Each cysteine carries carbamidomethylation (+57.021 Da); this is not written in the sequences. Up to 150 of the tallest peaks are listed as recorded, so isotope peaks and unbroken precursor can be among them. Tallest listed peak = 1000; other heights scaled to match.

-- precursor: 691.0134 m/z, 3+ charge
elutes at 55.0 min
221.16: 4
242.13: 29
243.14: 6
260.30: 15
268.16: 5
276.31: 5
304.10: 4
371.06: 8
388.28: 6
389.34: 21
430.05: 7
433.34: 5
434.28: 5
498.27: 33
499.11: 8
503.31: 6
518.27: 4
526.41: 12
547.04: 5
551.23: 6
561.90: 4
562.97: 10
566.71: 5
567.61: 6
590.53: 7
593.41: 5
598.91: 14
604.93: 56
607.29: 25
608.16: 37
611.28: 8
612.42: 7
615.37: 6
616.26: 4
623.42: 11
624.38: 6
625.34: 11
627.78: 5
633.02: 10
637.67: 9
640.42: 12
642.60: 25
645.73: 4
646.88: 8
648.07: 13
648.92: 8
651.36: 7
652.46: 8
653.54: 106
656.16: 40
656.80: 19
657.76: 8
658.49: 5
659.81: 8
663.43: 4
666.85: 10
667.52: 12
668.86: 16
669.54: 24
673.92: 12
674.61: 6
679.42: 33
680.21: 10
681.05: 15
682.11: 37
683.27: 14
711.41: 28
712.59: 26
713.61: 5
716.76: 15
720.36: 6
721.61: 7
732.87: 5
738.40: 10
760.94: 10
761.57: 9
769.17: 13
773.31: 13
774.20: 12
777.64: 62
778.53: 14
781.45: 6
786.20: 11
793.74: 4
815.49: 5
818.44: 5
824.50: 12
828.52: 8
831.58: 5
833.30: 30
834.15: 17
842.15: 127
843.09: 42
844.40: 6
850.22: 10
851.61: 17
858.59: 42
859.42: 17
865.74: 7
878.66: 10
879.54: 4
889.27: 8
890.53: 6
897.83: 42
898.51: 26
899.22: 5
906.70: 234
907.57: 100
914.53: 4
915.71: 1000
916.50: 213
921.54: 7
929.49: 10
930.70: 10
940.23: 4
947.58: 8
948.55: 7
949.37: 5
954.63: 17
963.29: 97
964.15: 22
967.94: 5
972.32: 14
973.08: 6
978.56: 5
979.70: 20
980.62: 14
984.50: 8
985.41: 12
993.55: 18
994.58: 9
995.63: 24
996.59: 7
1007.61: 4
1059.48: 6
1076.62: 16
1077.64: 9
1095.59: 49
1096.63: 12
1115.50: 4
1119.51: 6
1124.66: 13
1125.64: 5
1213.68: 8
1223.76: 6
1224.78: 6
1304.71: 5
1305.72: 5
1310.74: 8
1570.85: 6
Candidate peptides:
* LKFENESVEHFANHEIK (prob. 50%)
* LKFENESVEHFANHELK (prob. 50%)
Measured neutral mass: 2070.018 Da
Explained peaks for the leading candidate: 498.27 [y8²⁺], 607.29 [b10²⁺], 642.60 [b16³⁺], 653.54 [y16³⁺], 656.16 [y11²⁺], 711.41 [y6], 777.64 [y13²⁺], 842.15 [y14²⁺ or b14²⁺], 858.59 [y7], 859.42 [y7+i], 906.70 [b15²⁺ or y15-H2O²⁺], 915.71 [y15²⁺], 963.29 [b16²⁺], 995.63 [y8], 996.59 [y8+i]

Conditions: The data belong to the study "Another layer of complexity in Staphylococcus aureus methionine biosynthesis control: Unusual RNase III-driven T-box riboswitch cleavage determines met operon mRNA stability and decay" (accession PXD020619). The sample under study is from Staphylococcus aureus subsp. aureus str. Newman. The sample: strain: Newman; material: cells; medium: chemically defined medium without methionine; treatment: methionine addition after methionine deprivation; dose: 10 mM methionine; time: 240 min after methionine addition; method: Orbitrap Elite, label-free. The enzyme used for digestion was trypsin. These are CID spectra. Fragment m/z values are accurate only to about 0.5.